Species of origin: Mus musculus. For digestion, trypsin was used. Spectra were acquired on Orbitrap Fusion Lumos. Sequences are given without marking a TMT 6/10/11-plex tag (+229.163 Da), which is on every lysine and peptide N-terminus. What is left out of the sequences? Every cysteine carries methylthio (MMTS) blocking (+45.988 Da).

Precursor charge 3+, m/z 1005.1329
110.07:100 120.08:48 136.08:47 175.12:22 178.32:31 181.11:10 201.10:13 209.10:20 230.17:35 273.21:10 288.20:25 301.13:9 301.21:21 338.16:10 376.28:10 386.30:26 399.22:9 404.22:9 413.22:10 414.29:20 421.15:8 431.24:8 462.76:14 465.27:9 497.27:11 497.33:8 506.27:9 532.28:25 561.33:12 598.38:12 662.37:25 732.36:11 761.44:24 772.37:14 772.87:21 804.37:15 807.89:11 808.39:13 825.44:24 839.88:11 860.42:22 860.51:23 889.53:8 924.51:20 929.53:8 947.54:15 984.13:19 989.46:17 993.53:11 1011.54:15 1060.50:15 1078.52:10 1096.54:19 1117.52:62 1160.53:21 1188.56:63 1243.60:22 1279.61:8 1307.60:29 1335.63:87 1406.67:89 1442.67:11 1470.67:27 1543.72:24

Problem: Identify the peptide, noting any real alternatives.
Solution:
1. AIM(+15.99)TYVSCFYHAFAGAEQAETAANR | 99%

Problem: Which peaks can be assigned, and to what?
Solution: 175.12 [y1], 431.24 [y4], 532.28 [y5], 732.36 [y7], 860.42 [y8], 989.46 [y9], 1060.50 [y10], 1117.52 [y11], 1188.56 [y12], 1335.63 [y13], 1406.67 [y14], 1543.72 [y15], 772.37 [y15^2+], 301.21 [b1], 414.29 [b2], 561.33 [b3], 662.37 [b4], 825.44 [b5], 924.51 [b6], 1011.54 [b7], 1160.53 [b8], 1307.60 [b9], 1470.67 [b10], 804.37 [b11^2+], 839.88 [b12^2+], 413.22 [y4-H2O], 497.33 [b3-CH4SO], 598.38 [b4-CH4SO], 761.44 [b5-CH4SO], 860.51 [b6-CH4SO], 947.54 [b7-CH4SO], 993.53 [b7-H2O], 1096.54 [b8-CH4SO], 1243.60 [b9-CH4SO], 273.21 [a1], 386.30 [a2], 1279.61 [a9], 1442.67 [a10], 181.11 [HA-CO internal], 209.10 [HA internal], 301.13 [YH internal], 110.07 [H immonium], 120.08 [F immonium], 136.08 [Y immonium], 230.17 [intact tag], 772.87 [y15^2+ isotope]

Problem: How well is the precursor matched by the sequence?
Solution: With a calculated m/z of 1005.1330, the error comes to -0.1 ppm.